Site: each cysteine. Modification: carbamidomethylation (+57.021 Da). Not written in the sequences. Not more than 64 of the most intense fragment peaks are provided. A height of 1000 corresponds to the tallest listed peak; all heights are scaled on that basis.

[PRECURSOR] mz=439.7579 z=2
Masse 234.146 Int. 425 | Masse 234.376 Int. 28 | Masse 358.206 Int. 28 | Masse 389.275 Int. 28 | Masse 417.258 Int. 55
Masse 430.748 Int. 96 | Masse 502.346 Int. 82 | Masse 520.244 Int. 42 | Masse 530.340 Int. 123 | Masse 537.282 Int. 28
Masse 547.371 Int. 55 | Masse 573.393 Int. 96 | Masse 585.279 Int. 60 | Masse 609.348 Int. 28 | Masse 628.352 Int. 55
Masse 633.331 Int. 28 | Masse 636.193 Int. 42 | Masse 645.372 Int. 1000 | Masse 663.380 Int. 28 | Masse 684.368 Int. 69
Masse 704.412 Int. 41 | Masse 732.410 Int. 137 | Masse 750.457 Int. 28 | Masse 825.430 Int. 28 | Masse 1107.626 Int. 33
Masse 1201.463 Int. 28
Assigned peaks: 234.146 [y2]; 417.258 [b3]; 530.340 [b4]; 645.372 [b5]; 732.410 [b6]; 704.412 [y6-18]; 628.352 [b5-17]; 502.346 [a4]; 430.748 [precursor-18^2]
Match: RFLLDSK
Probability: 0.85
Other candidates: something unlisted [0.15]
Modified residues: none
Chemical formula: C40H67N11O11
Theoretical neutral mass: 877.5022 Da
Backbone bonds with an ion: 4 of 6
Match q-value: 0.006
Protein: Glutamyl aminopeptidase (Enpep, P16406)
Position in protein: 551-557
Protein's organism: Mus musculus
Measured neutral mass: 877.501 Da

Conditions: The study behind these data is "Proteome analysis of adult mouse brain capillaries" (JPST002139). Taxon: Mus musculus. The study sets up a method to isolate brain capillaries from a single mouse brain for proteomic analysis of the blood-brain barrier. This deposit holds the adult mouse data: brain capillary fractions and whole brain lysates, later compared with neonatal capillary fractions. Recorded for this sample: time: adult. The digesting enzyme was trypsin. Instrument | TripleTOF 5600.